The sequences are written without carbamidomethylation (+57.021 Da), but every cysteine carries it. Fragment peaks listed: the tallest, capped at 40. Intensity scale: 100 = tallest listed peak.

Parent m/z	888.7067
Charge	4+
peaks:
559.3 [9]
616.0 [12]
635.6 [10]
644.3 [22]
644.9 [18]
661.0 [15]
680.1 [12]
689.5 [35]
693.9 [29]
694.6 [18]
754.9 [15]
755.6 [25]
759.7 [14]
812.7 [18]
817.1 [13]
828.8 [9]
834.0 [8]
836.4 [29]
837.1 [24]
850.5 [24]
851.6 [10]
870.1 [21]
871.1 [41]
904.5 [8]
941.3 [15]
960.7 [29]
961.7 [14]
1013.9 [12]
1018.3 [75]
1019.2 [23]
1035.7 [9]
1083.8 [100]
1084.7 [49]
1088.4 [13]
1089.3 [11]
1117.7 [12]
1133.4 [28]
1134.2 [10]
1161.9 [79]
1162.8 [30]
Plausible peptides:
1. TGTGLLHGIPVALGVMDFTYMGGSMGSVVGEKLTR (prob. 0.90)
Modifications: none
Calculated monoisotopic mass: 3550.7986 Da
Error: -0.3 ppm
Matched intensity: 61%
From protein: CoA carboxyltransferase N-terminal domain-containing protein (CHLRE_12g484000v5, A0A2K3D1L8)
Identified fragments: 1083.8 y20++, 1161.9 y22++, 1018.3 y19++, 689.5 y14++, 960.7 y18++, 836.4 y24+++ or y16++, 693.9 b15++, 1133.4 y21++, 850.5 b9, 644.3 b14++, 812.7 y23+++, 941.3 b19++, 661.0 y13++, 759.7 b16++, 817.1 b17++, 1088.4 b21++, 1117.7 b12, 616.0 b13++, 851.6 b9 M+1, 559.3 b12++

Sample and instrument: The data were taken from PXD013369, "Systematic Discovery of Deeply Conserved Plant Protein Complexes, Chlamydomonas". Organism(s): Chlamydomonas reinhardtii. The sample: run type: fraction series; strain: UTEX 2337 (cell wall-less); material: whole cells; extract: nuclear extract (CelLytic PN kit); method: size exclusion fractionation (BioSep-SEC-s4000), Orbitrap Fusion; fraction: 27. Peptides were generated by digestion with trypsin. The fragment scans are low resolution (about ±0.5 m/z).